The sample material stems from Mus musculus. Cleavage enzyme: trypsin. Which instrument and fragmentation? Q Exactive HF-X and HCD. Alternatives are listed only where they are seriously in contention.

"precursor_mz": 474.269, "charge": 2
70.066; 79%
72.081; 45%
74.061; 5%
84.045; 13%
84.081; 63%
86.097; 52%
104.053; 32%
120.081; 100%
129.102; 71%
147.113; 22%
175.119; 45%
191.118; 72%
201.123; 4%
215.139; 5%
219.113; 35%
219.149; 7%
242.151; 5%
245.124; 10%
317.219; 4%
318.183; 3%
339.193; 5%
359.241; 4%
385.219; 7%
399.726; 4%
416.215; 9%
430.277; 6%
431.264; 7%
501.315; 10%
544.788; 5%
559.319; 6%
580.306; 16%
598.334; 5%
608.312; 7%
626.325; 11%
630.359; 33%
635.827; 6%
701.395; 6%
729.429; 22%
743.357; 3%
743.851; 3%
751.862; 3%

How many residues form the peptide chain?
9 residues.

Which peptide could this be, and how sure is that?
AFVAQNGLK
P(correct): 0.99

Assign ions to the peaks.
immonium V = 72.081, immonium Q-NH3 = 84.045, immonium K-NH3 = 84.081, immonium L/I = 86.097, immonium F = 120.081, y1-H2O = 129.102, y1 = 147.113, a2 = 191.118, b2 = 219.113, y3 = 317.219, b3 = 318.183, y4 = 431.264, y5 = 559.319, y6 = 630.359, y7 = 729.429

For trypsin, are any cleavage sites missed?
No.

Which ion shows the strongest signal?
The ion observed at m/z 120.081 is immonium F. It represents the immonium ion of phenylalanine.

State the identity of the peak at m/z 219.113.
The peak at m/z 219.113 is assigned to b2, which represents the first 2 residues (AF), charge 1+.

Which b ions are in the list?
b2 and b3.